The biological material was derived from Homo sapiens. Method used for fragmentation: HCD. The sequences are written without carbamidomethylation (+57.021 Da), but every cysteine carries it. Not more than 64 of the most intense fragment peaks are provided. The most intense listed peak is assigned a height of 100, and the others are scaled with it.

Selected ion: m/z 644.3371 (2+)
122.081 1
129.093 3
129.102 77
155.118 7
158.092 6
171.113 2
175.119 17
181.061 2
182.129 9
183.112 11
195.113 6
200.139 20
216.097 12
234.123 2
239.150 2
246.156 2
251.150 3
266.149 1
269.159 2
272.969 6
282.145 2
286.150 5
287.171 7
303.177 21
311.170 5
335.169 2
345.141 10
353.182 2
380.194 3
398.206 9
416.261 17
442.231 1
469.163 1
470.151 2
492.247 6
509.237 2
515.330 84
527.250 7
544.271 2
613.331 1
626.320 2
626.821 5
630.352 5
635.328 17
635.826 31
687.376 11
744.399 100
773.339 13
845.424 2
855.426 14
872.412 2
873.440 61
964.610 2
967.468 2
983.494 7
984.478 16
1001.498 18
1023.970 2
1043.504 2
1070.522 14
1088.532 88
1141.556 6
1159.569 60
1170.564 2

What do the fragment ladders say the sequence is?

The precursor appears at m/z 644.3371 with charge 2+; its neutral mass is 1286.660 Da.

With water plus a proton (19.018) as the starting point, the y ladder from the C-terminus reads:
y1 175.119: +156.101 = R
y2 246.156: +71.037 = A
y3 303.177: +57.021 = G
y4 416.261: +113.084 = L/I
y5 515.330: +99.069 = V
y6 630.352: +115.022 = D
y7 687.376: +57.024 = G
y8 744.399: +57.023 = G
y9 873.440: +129.041 = E
y10 1001.498: +128.058 = Q
y11 1088.532: +87.034 = S
y12 1159.569: +71.037 = A
Remainder from the last y ion to MH+: 128.10 = K

b ions in order from the N-terminus, measured from a proton (1.007):
b2 200.139: +199.132 = tentatively A + K, order unknown
b3 287.171: +87.032 = S
b5 544.271: +257.100 = tentatively A + W, or C(+57.02) + P, or E + Q, order unknown
b? 773.339: +229.068 = tentatively D + N, order unknown
b? 872.412: +99.073 = V

Peptide matched to the spectrum: KASQEGGDVLGAR, computed mass 1286.658 Da. The ladders do not distinguish L from I.

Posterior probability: 0.99
Fragment ions: {"158.092": "y1-NH3", "171.113": "internal-LG", "175.119": "y1", "182.129": "b2-H2O", "183.112": "b2-NH3", "200.139": "b2", "216.097": "internal-SQ", "246.156": "y2", "269.159": "b3-H2O", "286.150": "y3-NH3", "287.171": "b3", "303.177": "y3", "345.141": "internal-SQE", "398.206": "b4-NH3", "416.261": "y4", "492.247": "y10-H2O^2", "515.330": "y5", "527.250": "b5-NH3", "544.271": "b5", "613.331": "y6-NH3", "630.352": "y6", "635.328": "precursor-H2O^2", "635.826": "precursor-NH3^2", "687.376": "y7", "744.399": "y8", "773.339": "b8", "855.426": "y9-H2O", "872.412": "b9", "873.440": "y9", "983.494": "y10-H2O", "984.478": "y10-NH3", "1001.498": "y10", "1070.522": "y11-H2O", "1088.532": "y11", "1141.556": "y12-H2O", "1159.569": "y12"}